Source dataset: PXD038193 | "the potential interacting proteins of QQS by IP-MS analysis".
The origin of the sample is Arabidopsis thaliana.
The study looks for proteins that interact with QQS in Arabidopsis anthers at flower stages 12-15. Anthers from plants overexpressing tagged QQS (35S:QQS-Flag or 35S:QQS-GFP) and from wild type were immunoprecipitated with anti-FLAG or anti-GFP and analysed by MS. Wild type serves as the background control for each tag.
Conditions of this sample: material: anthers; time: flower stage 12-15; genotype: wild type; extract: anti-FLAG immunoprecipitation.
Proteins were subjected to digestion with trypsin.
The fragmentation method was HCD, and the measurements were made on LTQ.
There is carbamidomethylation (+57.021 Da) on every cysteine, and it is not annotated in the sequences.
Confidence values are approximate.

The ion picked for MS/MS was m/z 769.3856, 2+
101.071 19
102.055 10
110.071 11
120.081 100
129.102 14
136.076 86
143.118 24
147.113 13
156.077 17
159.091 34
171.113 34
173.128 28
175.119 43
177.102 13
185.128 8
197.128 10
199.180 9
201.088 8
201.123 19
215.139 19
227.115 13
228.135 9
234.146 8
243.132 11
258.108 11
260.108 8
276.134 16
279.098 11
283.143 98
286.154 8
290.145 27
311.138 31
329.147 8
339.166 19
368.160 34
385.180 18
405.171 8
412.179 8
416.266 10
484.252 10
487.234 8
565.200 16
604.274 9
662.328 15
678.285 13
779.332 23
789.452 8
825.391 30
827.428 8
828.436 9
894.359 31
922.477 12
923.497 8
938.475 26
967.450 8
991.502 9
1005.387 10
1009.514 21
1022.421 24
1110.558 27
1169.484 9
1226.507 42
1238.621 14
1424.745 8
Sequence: VAEGATALYMDQLR
Posterior probability: 99%
Not ruled out: none in contention
Calculated mass: 1536.7606 Da; Precursor mass error: -2.6 ppm; Explained intensity: 31%; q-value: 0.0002; Residues whose order the peaks leave open: V1-A2, G4-A5, M10-L13
Ion assignments: 101.071: immonium Q, 102.055: immonium E, 136.076: immonium Y, 143.118: a2, 171.113: b2, 175.119: y1, 258.108: int. AEG, 329.147: int. AEGA, 339.166: b4-H2O, 662.328: y5, 825.391: y6, 938.475: y7, 991.502: y8-H2O, 1009.514: y8, 1110.558: y9, 1238.621: y11
Looks chimeric with: FYGFQDTLCDDR (2+, m/z 768.82): 290.145: y2, 311.138: b2, 368.160: b3, 405.171: y3, 565.200: y4, 678.285: y5, 779.332: y6, 894.359: y7, 1022.421: y8, 1169.484: y9, 1226.507: y10